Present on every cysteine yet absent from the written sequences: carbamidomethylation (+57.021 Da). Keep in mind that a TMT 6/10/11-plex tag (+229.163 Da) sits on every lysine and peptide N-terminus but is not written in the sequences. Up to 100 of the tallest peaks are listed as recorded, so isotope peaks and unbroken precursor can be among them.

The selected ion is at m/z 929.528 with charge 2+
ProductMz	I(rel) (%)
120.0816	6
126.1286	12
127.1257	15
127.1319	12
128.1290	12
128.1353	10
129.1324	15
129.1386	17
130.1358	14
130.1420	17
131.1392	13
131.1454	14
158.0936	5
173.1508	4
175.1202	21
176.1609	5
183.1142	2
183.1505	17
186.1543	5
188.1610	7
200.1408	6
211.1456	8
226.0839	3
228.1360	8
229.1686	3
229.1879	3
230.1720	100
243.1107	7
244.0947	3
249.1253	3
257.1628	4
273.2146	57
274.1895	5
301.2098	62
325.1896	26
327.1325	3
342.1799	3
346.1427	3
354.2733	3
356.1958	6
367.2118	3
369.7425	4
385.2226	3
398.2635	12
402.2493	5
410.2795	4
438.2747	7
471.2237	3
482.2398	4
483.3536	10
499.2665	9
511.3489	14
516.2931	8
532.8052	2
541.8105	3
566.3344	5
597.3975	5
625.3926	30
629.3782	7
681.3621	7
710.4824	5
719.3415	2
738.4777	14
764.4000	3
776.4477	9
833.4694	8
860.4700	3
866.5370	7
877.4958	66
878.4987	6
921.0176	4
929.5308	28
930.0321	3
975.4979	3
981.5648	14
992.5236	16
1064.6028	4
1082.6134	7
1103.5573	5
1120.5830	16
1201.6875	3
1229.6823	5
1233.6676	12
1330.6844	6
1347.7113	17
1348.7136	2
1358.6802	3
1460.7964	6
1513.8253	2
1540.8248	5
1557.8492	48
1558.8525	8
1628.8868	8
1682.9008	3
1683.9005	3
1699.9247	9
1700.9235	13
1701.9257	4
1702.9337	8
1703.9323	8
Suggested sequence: APINLQDTFLNQVR, 0.99
Modified residues: only the fixed ones | Chemical formula: C80[13C]4H137N22[15N]O24 | Matched intensity: 88% | Bonds covered: 13 of 13 | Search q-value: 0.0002 | Protein match: RNA-binding protein Hfq (hfq, B8FWE3) | Order not fixed by the main ion series: none
Peaks accounted for: y1 +R (175.1202), y2 +V (274.1895), y3 +Q (402.2493), y4 +N (516.2931), y5 +L (629.3782), y6 +F (776.4477), y7 +T (877.4958), y8 +D (992.5236), y9 +Q (1120.5830), y10 +L (1233.6676), y11 +N (1347.7113), y12 +I (1460.7964), y13 +P (1557.8492), b1 +A (301.2098), b2 +P (398.2635), b3 +I (511.3489), b4 +N (625.3926), b5 +L (738.4777), b6 +Q (866.5370), b7 +D (981.5648), b8 +T (1082.6134), b9 +F (1229.6823), y1-NH3 (158.0936), y2-NH3 (257.1628), y3-NH3 (385.2226), y4-NH3 (499.2665), y7-NH3 (860.4700), y8-NH3 (975.4979), y9-NH3 (1103.5573), y11-NH3 (1330.6844), y13-NH3 (1540.8248), b8-H2O (1064.6028), a1 (273.2146), a3 (483.3536), a4 (597.3975), a5 (710.4824), a9 (1201.6875), precursor-NH3++ (921.0176), precursor++ (929.5308), int PI-CO (183.1505), int IN-CO (200.1408), int PI (211.1456), int IN (228.1360), int NQ (243.1107), int QD (244.0947), int TF (249.1253), int PIN (325.1896), int NQV (342.1799), int NLQ (356.1958), int PINL (438.2747), int NLQD (471.2237), int PINLQ (566.3344), int PINLQD (681.3621), immonium F (120.0816), whole tag (230.1720), reporter (126.1286), reporter (127.1257), reporter (127.1319), reporter (128.1290), reporter (128.1353), reporter (129.1324), reporter (129.1386), reporter (130.1358), reporter (130.1420), reporter (131.1392), reporter (131.1454), y7 isotope (878.4987), precursor++ isotope (930.0321), y11 isotope (1348.7136), y13 isotope (1558.8525)

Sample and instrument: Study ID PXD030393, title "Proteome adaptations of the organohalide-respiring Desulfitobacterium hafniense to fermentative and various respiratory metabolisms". Organism: Desulfitobacterium hafniense DCB-2. Recorded for this sample: strain: DCB-2; material: cells; extract: OFF-Gel peptide fraction; fraction: 07. The proteins were cleaved with trypsin. Recorded with HCD fragmentation (instrument: Orbitrap Fusion Lumos).